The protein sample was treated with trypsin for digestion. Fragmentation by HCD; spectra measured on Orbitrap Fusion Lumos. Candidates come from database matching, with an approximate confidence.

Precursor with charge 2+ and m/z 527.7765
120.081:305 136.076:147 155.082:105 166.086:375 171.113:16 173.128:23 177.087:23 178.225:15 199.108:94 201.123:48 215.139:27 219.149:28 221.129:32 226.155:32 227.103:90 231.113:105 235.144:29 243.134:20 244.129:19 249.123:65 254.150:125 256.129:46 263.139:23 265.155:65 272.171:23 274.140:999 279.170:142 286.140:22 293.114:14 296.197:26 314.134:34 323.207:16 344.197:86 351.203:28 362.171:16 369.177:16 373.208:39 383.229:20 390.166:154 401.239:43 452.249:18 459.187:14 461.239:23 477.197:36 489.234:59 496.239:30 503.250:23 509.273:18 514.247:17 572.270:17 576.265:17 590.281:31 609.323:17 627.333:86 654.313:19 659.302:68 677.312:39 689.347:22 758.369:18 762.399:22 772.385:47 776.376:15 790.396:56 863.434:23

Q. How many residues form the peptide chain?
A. 9 residues.

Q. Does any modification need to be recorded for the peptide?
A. Negative.

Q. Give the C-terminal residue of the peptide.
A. F, that is, phenylalanine.

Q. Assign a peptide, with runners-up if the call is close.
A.
- ISLSPEYVF | 99%

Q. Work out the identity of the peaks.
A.
120.081 F immonium
136.076 Y immonium
166.086 y1
173.128 a2
201.123 b2
265.155 y2
296.197 b3-18
314.134 int SPE
383.229 b4-18
390.166 int PEY
401.239 b4
477.197 int SPEY
489.234 int PEYV
609.323 b6-18
627.333 b6
654.313 y5
762.399 a7
772.385 b7-18
790.396 b7

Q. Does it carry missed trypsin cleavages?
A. None.